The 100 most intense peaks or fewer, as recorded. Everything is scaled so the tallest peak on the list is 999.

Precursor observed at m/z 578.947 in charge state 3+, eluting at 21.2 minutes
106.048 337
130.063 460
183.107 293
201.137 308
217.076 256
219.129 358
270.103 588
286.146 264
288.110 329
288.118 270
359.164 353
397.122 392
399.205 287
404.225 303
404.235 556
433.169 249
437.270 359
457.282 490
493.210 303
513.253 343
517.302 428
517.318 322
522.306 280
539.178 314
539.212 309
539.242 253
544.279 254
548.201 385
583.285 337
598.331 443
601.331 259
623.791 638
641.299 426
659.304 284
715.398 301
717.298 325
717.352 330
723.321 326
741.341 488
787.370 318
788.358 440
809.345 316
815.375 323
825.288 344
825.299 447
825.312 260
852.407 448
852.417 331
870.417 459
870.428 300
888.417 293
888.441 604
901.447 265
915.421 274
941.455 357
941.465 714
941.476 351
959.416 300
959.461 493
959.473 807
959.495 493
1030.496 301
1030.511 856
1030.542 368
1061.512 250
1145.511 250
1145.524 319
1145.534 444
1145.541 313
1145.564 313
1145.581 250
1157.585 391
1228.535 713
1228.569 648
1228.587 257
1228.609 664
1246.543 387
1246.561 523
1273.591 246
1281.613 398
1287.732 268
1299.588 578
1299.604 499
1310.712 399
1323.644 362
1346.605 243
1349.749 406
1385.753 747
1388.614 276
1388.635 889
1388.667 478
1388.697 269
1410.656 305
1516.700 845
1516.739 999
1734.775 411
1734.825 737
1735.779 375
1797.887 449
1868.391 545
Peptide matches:
* EDLRSWTAADTAAQIS 99%
Formula: C73H115N21O28
Matched intensity: 26%
Cleavages seen: 10 of 15
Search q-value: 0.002
Order taken from the database: E1-W6
What each peak is: 106.048 (y1); 217.076 (a2); 219.129 (y2); 270.103 (internal-ADT-H2O); 288.118 (internal-ADT); 359.164 (internal-WTA); 583.285 (b5-H2O); 623.791 (b11++); 659.304 (b12++); 787.370 (b6); 815.375 (b15++); 870.417 (b7-H2O); 888.417 (b7); 941.455 (b8-H2O); 959.461 (b8); 1030.496 (b9); 1145.524 (b10); 1228.569 (b11-H2O); 1246.561 (b11); 1299.604 (b12-H2O); 1388.635 (b13); 1516.700 (b14); 1734.825 (prec)

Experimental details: The origin of the sample is Homo sapiens. Sample details: run type: fraction series; strain: IHW09060; material: HLA-homozygous B lymphoblastoid cells; medium: RPMI with 15% fetal bovine serum and sodium pyruvate; extract: HLA-DQ-bound peptides (SPVL3 antibody affinity eluate); fraction: RP-HPLC fraction 21. Take into account that no protease digestion was applied to these peptides. MS/MS acquired on TripleTOF 5600.